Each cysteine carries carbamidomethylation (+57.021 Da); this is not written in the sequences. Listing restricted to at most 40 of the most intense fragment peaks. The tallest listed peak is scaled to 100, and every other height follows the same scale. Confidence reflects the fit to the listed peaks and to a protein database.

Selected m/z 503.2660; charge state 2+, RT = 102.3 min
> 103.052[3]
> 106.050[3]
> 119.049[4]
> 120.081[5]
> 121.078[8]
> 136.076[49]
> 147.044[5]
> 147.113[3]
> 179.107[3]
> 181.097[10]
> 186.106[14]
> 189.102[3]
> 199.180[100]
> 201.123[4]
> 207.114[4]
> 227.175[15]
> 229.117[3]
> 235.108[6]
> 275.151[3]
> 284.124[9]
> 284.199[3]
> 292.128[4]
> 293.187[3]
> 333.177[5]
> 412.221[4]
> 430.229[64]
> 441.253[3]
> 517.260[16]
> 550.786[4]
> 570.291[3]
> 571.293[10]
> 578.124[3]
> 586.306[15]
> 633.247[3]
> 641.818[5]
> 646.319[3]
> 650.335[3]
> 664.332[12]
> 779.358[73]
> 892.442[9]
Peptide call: LIDFSPGEK 0.99
Modified residues: none
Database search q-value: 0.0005
Precursor neutral mass: 1004.517 Da
Fragment ions: 120.081 immonium F, 147.113 y1, 199.180 a2, 201.123 internal ID-CO, 207.114 internal FS-CO, 227.175 b2, 229.117 internal ID, 235.108 internal FS, 284.124 internal PGE, 333.177 y3, 412.221 y4-H2O, 430.229 y4, 517.260 y5, 646.319 y6-H2O, 664.332 y6, 779.358 y7, 892.442 y8

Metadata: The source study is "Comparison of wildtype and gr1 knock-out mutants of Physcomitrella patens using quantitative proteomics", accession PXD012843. The sample under study is from Physcomitrium patens. Conditions of this sample: material: protonema; treatment: high light; time: 1 h; mixed genotypes: wild type background (plastid roGFP2 sensor line) and gr1 knockout. The proteins were cleaved with trypsin. Spectra from Q Exactive, fragmentation method HCD.